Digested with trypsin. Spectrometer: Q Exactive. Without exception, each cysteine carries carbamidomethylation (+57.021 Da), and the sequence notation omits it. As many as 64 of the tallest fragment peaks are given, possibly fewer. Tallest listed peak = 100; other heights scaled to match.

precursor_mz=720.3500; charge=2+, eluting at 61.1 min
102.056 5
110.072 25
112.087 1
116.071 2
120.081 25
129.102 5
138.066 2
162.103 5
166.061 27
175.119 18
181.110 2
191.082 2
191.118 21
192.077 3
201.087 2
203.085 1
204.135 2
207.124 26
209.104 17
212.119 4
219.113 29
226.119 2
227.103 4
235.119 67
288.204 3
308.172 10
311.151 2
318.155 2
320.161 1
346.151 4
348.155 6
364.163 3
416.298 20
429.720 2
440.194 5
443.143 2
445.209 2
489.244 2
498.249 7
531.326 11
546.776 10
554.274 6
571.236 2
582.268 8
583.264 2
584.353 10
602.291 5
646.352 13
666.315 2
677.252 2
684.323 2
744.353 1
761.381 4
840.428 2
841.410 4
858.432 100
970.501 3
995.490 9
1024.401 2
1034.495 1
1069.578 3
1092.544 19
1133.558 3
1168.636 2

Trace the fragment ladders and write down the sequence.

The precursor ion (m/z 720.3500, charge 2+) has a neutral mass of 1438.685 Da.

In the y series, reading runs from the C-terminus and begins at water plus a proton (19.018):
y1 175.119: +156.101 = R
y2 288.204: +113.085 = L/I
y3 416.298: +128.094 = K
y4 531.326: +115.028 = D
y5 646.352: +115.026 = D
y6 761.381: +115.029 = D
y7 858.432: +97.051 = P
y8 995.490: +137.058 = H
y9 1092.544: +97.054 = P
Remainder from the last y ion to MH+: 347.15 = unidentified residues

b series, read from the N-terminus, starting from a proton (1.007):
b2 219.113: +218.106 = a mass that would fit A + F
b3 348.155: +129.042 = E
b4 445.209: +97.054 = P
b5 582.268: +137.059 = H
b? 1024.401: +442.133 = unidentified residues
Gap between the last b ion and the whole peptide (MH+, less water): 397.28 = unidentified residues

Reading, N- to C-terminus: [gap 218.106]EPHPDDDKLR (unresolved stretches are given as masses). L stands for leucine or isoleucine, which have the same mass.

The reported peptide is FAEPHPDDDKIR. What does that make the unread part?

218.106: FA, 218.106 by calculation
The peptide's calculated mass is 1438.684 Da.

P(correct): 99%
What each peak is: imm(E) = 102.056; imm(H) = 110.072; imm(R-NH3) = 112.087; imm(F) = 120.081; y1 = 175.119; a2 = 191.118; AE internal = 201.087; PH-CO internal = 207.124; b2 = 219.113; EP internal = 227.103; PH internal = 235.119; y2 = 288.204; a3 = 320.161; EPH-H2O internal = 346.151; b3 = 348.155; EPH internal = 364.163; y3 = 416.298; y7 2+ = 429.720; PDDD internal = 443.143; b4 = 445.209; y8-H2O 2+ = 489.244; y8 2+ = 498.249; y4 = 531.326; y9 2+ = 546.776; a5 = 554.274; PDDDK internal = 571.236; b5 = 582.268; y10-H2O 2+ = 602.291; y5 = 646.352; PHPDDD internal = 677.252; PDDDKI internal = 684.323; y6-NH3 = 744.353; y6 = 761.381; y7-H2O = 840.428; y7-NH3 = 841.410; y7 = 858.432; y8 = 995.490; b9 = 1024.401; y9 = 1092.544